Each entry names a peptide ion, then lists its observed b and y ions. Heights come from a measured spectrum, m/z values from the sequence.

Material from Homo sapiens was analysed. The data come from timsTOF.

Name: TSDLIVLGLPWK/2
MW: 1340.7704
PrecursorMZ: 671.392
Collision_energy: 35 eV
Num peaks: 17
304.114 54 b3+
333.192 23 y2+
417.198 67 b4+
430.245 100 y3+
530.282 29 b5+
543.329 15 y4+
600.350 63 y5+
629.350 11 b6+
713.434 63 y6+
742.435 5 b7+
799.456 8 b8+
812.503 96 y7+
912.540 3 b9+
925.587 41 y8+
1038.671 9 y9+
1153.698 9 y10+
1240.730 3 y11+

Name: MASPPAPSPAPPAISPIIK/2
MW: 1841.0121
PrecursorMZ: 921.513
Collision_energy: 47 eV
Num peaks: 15
260.197 100 y2+
470.334 48 y4+
484.222 81 b5+
555.260 79 b6+
557.366 47 y5+
670.450 84 y6+
739.344 59 b8+
741.487 47 y7+
838.540 48 y8+
907.434 25 b10+
935.592 54 y9+
1103.682 48 y11+
1287.767 89 y13+
1372.693 59 b15+
1455.857 39 y15+

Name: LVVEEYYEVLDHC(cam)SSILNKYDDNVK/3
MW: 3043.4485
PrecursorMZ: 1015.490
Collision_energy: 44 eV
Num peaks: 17
213.160 70 b2+
312.228 45 b3+
441.271 29 b4+
570.313 68 b5+
611.327 100 y10++
753.341 27 y6+
881.436 48 y7+
896.440 19 b7+
912.411 24 b15++
960.960 64 y16++
1010.494 71 y17++
1025.483 44 b8+
1075.015 45 y18++
1124.551 27 b9+
1156.547 57 y19++
1238.078 55 y20++
1367.121 86 y22++

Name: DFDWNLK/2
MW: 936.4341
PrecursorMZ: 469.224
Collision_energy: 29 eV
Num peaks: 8
260.197 24 y2+
263.103 26 b2+
374.240 75 y3+
378.130 24 b3+
560.319 36 y4+
675.346 100 y5+
678.252 25 b5+
822.414 43 y6+

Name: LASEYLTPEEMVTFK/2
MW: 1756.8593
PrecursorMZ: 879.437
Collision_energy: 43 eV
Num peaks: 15
185.128 34 b2+
272.160 51 b3+
395.229 39 y3+
401.203 24 b4+
564.266 27 b5+
625.338 50 y5+
677.350 64 b6+
754.380 39 y6+
778.398 35 b7+
875.451 23 b8+
883.423 26 y7+
980.476 53 y8+
1081.523 100 y9+
1194.608 23 y10+
1357.671 24 y11+

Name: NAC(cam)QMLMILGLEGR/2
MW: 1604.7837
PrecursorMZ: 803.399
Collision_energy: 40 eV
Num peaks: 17
232.140 13 y2+
346.118 46 b3+
361.183 100 y3+
474.177 46 b4+
474.267 59 y4+
531.289 67 y5+
605.217 15 b5+
644.373 32 y6+
718.301 47 b6+
757.457 49 y7+
849.342 32 b7+
888.497 68 y8+
962.426 46 b8+
1001.581 51 y9+
1075.510 18 b9+
1132.622 52 y10+
1260.680 51 y11+

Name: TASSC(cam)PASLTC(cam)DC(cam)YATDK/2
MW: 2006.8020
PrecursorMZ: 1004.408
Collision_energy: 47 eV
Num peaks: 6
347.156 100 b4+
507.187 49 b5+
604.240 70 b6+
675.277 65 b7+
762.309 11 b8+
1133.424 28 y9+

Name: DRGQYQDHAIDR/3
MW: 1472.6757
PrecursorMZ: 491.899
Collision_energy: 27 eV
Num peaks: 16
290.146 25 y2+
306.167 33 y5++
329.157 36 b3+
363.680 28 y6++
403.230 41 y3+
457.215 28 b4+
474.267 100 y4+
509.241 40 y8++
536.234 28 b9++
601.781 26 y10++
611.326 25 y5+
620.279 19 b5+
726.353 60 y6+
748.337 25 b6+
854.411 14 y7+
863.364 27 b7+